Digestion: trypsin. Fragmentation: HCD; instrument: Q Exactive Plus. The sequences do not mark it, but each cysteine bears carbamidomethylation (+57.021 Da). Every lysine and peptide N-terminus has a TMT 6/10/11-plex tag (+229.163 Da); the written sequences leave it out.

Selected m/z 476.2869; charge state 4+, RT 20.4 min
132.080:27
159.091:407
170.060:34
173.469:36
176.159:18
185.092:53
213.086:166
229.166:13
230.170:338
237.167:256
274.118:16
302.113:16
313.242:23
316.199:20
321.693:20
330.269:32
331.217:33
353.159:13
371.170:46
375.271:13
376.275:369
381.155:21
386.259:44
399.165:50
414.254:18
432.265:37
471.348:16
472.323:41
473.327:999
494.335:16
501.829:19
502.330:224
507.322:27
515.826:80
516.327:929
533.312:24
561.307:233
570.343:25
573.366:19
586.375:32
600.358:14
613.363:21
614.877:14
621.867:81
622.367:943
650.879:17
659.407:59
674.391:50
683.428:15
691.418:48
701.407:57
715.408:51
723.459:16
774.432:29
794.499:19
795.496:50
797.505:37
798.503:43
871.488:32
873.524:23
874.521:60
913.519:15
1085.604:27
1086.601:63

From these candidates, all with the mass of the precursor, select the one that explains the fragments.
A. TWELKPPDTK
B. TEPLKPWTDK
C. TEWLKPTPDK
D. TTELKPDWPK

Answer: D
b and y ions matched in the spectrum: 2 for A, 2 for B, 2 for C and 14 for D.

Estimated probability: 99%
Peak labels: y1 at 376.275, y2 at 473.327, y2++ at 237.167, y3 at 659.407, y4 at 774.432, y5 at 871.488, y6++ at 614.877, b1 at 331.217, b2 at 432.265, b3 at 561.307, b4 at 674.391, b5++ at 516.327, b7++ at 622.367, b8++ at 715.408, y3-NH3++ at 321.693, b2-H2O at 414.254, b5-H2O++ at 507.322, b7-H2O++ at 613.363, a3 at 533.312, internal PD-CO at 185.092, internal PD at 213.086, internal DW-CO at 274.118, internal DW at 302.113, internal PDW at 399.165, internal LK at 471.348, internal KPD at 570.343, internal LKPD at 683.428, imm W at 159.091, cleaved tag at 230.170